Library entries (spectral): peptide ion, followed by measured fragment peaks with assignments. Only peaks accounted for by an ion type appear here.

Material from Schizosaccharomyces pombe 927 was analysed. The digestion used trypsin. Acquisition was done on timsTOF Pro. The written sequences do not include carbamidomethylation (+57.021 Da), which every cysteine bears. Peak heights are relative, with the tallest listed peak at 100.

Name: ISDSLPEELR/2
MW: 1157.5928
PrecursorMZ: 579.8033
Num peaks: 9
288.204 7 y2
385.172 10 b4-H2O
403.177 4 b4
626.310 13 y5-NH3
643.343 100 y5
756.424 8 y6
843.450 23 y7
958.482 23 y8
1045.514 38 y9
How sure: secure

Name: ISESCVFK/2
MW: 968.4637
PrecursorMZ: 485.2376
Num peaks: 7
294.180 15 y2
464.143 10 SESC internal
553.287 12 y4
640.312 19 y5
769.363 28 y6
838.382 18 y7-H2O
856.386 100 y7
How sure: secure

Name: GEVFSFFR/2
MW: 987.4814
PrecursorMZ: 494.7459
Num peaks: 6
469.251 12 y3
538.275 4 y4-H2O
556.288 57 y4
685.352 4 y5-H2O
703.359 100 y5
802.425 41 y6
How sure: secure

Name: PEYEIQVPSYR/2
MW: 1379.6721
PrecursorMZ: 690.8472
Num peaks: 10
390.166 25 b3
491.213 17 a4
505.235 21 y4-NH3
519.210 36 b4
522.263 100 y4
621.337 47 y5
632.294 20 b5
749.393 71 y6
862.478 17 y7
991.516 19 y8
How sure: secure